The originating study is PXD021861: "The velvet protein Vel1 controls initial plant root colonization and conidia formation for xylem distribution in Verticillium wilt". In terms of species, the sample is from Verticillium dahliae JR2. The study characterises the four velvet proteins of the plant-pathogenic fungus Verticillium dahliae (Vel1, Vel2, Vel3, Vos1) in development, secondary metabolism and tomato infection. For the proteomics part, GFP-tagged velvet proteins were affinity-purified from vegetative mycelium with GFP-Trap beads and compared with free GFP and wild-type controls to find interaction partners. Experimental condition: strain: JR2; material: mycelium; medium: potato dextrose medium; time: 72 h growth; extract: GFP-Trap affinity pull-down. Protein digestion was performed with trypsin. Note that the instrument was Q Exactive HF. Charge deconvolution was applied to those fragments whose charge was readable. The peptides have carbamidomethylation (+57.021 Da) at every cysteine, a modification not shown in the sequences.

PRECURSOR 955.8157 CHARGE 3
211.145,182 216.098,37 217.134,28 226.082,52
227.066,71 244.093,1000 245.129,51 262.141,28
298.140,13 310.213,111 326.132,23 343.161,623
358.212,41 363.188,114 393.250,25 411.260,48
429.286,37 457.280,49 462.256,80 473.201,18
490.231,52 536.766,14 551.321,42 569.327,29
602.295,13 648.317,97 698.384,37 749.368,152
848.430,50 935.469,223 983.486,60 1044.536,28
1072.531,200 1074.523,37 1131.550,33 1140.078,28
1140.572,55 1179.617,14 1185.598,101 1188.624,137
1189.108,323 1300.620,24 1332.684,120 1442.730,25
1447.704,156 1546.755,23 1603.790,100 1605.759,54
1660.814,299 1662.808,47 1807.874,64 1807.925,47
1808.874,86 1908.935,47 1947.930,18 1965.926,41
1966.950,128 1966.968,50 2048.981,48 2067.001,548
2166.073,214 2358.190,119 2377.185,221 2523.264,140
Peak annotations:
ion	m/z
y2	262.141
y3	363.188
y4	462.256
y6	648.317
y7	749.368
y8	848.430
y9	935.469
y10	1072.531
y10^2	536.766
y11	1185.598
y12	1332.684
y13	1447.704
y14	1546.755
y15	1603.790
y16	1660.814
y17	1807.874
y18	1908.935
y19	1965.926
y19^2	983.486
y20	2067.001
y21	2166.073
y22^2	1140.078
y23^2	1188.624
y24	2523.264
b2	244.093
b3	343.161
b4	490.231
y19-18	1947.930
y20-18	2048.981
y21-18^2	1074.523
y22-17^2	1131.550
y23-18	2358.190
y23-18^2	1179.617
b2-18	226.082
b2-17	227.066
b3-17	326.132
b4-17	473.201
b16-18	1662.808
a2	216.098
internal-PL	211.145
internal-FP-28	217.134
internal-FP	245.129
internal-PLV	310.213
internal-FPL	358.212
internal-PLVT	411.260
internal-VFPL	457.280
internal-PLVTGT	569.327
y22^2+i	1140.572
y17+i	1808.874
Proposed peptides:
1. DQVFPLVTGTFGGVDFLHSVTGEVTDK (99%)
Elemental formula: C130H197N31O42
Precursor error: +0.7 ppm
Bond coverage: 23 of 26
Protein's organism: Verticillium dahliae
Residues whose order the peaks leave open: D1-Q2, G22-E23, D26-K27